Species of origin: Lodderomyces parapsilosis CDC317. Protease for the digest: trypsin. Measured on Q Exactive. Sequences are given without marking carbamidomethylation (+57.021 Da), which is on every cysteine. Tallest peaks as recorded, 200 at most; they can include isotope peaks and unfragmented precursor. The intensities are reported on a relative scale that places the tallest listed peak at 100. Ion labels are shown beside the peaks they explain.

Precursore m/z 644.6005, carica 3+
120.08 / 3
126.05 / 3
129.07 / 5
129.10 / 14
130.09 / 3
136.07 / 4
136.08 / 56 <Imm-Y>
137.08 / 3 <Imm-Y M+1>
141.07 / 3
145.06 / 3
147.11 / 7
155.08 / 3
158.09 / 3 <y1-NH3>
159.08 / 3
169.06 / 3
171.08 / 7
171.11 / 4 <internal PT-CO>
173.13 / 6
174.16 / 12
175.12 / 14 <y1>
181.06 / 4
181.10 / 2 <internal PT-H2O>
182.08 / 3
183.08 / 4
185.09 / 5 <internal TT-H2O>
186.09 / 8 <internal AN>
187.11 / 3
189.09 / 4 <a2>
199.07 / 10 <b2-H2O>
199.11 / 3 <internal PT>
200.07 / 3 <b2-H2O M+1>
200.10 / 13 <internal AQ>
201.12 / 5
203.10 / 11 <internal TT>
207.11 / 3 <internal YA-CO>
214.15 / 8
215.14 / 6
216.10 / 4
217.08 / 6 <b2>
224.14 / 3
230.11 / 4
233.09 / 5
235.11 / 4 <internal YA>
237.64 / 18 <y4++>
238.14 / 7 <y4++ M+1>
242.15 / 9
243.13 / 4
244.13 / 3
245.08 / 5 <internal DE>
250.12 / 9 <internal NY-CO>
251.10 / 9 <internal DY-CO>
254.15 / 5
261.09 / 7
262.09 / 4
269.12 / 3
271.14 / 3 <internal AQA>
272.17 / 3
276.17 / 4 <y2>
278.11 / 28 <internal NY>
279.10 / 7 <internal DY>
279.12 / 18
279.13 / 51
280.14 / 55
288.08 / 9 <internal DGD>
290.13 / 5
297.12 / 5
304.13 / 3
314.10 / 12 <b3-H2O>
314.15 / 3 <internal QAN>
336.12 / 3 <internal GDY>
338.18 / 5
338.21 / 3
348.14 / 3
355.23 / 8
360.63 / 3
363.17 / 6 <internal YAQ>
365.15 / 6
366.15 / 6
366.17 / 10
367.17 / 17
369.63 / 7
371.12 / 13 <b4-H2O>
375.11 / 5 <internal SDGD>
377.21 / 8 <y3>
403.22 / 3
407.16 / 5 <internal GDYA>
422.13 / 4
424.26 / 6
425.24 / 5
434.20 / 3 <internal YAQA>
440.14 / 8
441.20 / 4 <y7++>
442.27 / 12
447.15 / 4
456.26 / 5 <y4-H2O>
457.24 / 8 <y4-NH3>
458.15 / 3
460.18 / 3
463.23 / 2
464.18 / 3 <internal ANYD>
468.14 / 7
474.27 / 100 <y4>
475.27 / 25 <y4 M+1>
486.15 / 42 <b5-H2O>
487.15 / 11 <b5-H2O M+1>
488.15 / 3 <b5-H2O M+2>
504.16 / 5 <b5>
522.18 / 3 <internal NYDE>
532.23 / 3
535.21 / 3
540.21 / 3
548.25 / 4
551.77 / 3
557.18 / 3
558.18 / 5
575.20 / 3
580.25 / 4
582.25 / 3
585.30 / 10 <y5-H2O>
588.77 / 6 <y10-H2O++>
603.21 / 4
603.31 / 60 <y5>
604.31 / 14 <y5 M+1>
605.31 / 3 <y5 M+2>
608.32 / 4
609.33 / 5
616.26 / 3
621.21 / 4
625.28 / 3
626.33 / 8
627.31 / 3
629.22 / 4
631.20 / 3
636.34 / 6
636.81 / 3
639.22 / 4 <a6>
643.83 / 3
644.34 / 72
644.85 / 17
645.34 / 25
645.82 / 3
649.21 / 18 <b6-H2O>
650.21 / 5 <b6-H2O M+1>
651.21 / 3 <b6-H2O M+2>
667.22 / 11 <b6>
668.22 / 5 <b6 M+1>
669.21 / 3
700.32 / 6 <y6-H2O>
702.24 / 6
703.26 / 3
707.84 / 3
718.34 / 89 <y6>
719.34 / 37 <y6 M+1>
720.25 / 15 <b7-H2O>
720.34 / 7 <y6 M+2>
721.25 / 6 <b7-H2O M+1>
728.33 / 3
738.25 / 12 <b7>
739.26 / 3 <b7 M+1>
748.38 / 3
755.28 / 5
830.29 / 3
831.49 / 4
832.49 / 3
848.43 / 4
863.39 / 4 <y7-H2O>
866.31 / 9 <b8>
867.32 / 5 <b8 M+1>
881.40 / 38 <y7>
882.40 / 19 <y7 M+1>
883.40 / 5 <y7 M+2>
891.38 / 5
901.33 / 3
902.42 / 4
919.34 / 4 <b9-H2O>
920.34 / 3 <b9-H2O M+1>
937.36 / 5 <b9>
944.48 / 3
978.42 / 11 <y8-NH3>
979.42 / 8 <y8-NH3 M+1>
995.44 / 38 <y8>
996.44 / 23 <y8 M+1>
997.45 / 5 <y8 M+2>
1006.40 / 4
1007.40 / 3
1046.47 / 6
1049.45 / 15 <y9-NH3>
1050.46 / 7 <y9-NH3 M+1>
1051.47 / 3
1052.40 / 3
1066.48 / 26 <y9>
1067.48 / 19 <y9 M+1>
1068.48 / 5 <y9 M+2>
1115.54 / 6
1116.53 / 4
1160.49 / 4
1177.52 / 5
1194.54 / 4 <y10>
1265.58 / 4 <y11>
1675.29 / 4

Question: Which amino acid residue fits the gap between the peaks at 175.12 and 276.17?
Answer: Gap of 101.05 observed, consistent with residue mass 101.05 for threonine (T).

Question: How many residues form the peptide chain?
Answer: Residue count: 17.

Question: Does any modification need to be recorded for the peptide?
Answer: None.

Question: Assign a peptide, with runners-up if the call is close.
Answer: ESDGDYAQANYDEPTTR
Match confidence: very high

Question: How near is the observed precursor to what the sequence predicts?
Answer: The deviation from the calculated m/z of 644.6012 is -1.0 ppm.

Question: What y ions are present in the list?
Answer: y1, y2, y3, y4, y5, y6, y7, y8, y9, y10 and y11.

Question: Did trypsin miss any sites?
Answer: There are none.

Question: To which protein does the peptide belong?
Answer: Uncharacterized protein (CPAR2_301150, G8B927, Candida parapsilosis), residues 239 to 255.